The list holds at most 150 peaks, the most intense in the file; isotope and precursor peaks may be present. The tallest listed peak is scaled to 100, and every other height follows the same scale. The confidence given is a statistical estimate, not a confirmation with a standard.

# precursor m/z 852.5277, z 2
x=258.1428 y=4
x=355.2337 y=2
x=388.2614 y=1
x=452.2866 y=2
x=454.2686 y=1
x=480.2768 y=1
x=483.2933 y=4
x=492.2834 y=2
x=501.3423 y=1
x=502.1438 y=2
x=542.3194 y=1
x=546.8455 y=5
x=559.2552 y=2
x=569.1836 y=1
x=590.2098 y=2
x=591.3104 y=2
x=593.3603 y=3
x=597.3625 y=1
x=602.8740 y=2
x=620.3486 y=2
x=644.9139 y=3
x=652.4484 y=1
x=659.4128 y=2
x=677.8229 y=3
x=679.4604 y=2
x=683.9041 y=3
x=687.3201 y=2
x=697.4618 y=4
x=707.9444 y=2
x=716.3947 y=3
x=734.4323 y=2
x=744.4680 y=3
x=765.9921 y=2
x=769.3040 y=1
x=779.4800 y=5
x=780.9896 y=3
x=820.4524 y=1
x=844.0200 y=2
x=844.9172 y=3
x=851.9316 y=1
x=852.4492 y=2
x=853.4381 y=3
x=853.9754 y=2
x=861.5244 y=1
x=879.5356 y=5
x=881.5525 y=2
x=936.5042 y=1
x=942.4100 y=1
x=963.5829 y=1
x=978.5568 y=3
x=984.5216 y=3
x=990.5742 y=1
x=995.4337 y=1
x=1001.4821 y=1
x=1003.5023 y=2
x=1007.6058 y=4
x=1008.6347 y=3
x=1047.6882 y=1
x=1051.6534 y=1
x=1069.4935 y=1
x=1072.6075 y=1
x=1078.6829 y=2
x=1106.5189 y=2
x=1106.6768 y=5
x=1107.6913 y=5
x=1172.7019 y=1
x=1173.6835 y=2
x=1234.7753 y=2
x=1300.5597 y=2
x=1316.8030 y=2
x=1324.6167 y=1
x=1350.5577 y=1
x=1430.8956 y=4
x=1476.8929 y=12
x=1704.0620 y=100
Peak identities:
| m/z | ion |
|---|---|
| 388.26 | y3 +LQK |
| 501.34 | y4 +L |
| 879.54 | y7 +HIQ |
| 1007.61 | y8 +Q |
| 1106.68 | y9 +V |
| 1234.78 | y10 +K |
| 1476.89 | y12 +IE |
| 697.46 | b6 |
| 1316.80 | b11 |
| 779.48 | b13²⁺ +LQ |
| 258.14 | y2-NH3 |
| 990.57 | y8-NH3 |
| 452.29 | b4-H2O |
| 679.46 | b6-H2O |
| 593.36 | b10-H2O²⁺ |
| 844.02 | precursor-NH3²⁺ |
| 1704.06 | precursor |
| 355.23 | internal-IQL |
| 483.29 | internal-QLLQ |
Proposed sequence: KVIEKVQHIQLLQK, very strong, 99%
Modifications: none; Monoisotopic mass: 1703.0458 Da; Mass error: -2.9 ppm; Bonds covered: 8 of 13; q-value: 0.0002; Protein: Fibrinogen alpha chain (FGA, P02671); Protein's organism: Homo sapiens

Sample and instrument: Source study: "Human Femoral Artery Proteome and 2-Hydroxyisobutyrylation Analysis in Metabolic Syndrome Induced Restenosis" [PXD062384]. Origin (species): Homo sapiens. Proteins were cut into peptides with trypsin. For these measurements the instrument was timsTOF Pro. Fragment m/z values are singly charged equivalents where a charge could be assigned, and as recorded otherwise.